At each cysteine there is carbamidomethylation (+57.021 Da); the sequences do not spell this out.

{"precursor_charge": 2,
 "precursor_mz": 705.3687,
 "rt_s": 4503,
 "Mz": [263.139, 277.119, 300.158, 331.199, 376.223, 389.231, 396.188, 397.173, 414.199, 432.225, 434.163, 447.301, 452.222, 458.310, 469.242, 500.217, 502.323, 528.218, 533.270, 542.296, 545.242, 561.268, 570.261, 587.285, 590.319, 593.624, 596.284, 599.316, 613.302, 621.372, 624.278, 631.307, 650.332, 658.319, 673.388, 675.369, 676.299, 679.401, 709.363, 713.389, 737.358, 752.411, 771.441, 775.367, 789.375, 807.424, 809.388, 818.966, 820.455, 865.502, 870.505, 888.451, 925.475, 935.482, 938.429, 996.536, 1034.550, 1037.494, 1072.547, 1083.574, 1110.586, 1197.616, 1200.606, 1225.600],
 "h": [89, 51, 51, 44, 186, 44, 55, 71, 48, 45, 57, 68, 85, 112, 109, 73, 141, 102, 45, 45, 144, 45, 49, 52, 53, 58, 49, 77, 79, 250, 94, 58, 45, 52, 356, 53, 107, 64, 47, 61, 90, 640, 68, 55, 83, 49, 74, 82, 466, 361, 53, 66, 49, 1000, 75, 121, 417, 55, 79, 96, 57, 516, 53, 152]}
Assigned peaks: b3 300.158, b4-H2O 396.188, b4-NH3 397.173, b4 414.199, y4 458.310, b5-NH3 528.218, b5 545.242, y10²⁺ 613.302, y5 621.372, b6 658.319, y6 752.411, b7 789.375, y7 865.502, y8 996.536, y9 1110.586, y10 1225.600
Sequence: LADNMIMYGLIR
Chance of being right: 99%
Modified residues: none
Molecular formula: C62H104N16O17S2
Theoretical neutral mass: 1408.7207 Da
Precursor mass error: +1.5 ppm
Matched intensity: 29%
Cleavages seen: 7 of 11
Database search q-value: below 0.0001
Stretches of unproven order: L1-A2, G9-R12
Looks chimeric with: IVYVDFGNIEIK, 2+, precursor 705.39. Ions: b3 376.223, y4 502.323, b5 590.319, y6 673.388, y7 820.455, y8 935.482, y9 1034.550, y10 1197.616

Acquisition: The origin of the sample is Adineta vaga. Sample conditions: material: whole animal soluble protein extract. The protein sample was treated with trypsin for digestion. Instrument | timsTOF Pro.